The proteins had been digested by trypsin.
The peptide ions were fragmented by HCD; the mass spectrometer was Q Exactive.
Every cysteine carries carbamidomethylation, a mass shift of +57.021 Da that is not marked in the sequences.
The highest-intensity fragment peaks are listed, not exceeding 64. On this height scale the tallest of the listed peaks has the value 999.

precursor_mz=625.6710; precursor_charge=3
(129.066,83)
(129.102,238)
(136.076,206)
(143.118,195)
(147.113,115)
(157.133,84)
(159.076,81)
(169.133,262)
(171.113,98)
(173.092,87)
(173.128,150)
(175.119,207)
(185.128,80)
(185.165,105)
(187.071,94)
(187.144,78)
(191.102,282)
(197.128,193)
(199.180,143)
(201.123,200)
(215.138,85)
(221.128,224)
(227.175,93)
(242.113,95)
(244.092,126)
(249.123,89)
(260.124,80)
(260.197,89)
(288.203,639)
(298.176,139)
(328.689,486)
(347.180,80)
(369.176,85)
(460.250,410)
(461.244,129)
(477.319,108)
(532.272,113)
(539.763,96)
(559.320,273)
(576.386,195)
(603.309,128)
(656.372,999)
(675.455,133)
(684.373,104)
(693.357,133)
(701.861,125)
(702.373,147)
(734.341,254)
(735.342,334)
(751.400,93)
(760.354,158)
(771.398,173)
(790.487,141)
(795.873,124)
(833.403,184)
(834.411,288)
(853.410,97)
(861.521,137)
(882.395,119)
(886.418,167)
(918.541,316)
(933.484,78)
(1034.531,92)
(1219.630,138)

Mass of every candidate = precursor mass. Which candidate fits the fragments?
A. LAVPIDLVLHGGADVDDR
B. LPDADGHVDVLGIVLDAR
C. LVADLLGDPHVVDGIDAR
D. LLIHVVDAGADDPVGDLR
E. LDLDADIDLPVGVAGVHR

LLIHVVDAGADDPVGDLR (D). b and y ions matched to peaks: 2 for A, 1 for B, 1 for C, 16 for D and 1 for E.

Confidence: firm
Peak assignments: 656.372 y6 | 288.203 y2 | 328.689 y6^2+ | 460.250 y4 | 918.541 b9 | 559.320 y5 | 169.133 PV-CO internal | 175.119 y1 | 576.386 b5 | 197.128 PV internal | 771.398 y7 | 886.418 y8 | 199.180 a2 | 790.487 b7 | 1219.630 b12 | 861.521 b8 | 675.455 b6 | 244.092 DAG internal | 477.319 b4 | 187.071 DA internal | 227.175 b2 | 369.176 DPVG internal | 129.066 AG internal | 159.076 DA-CO internal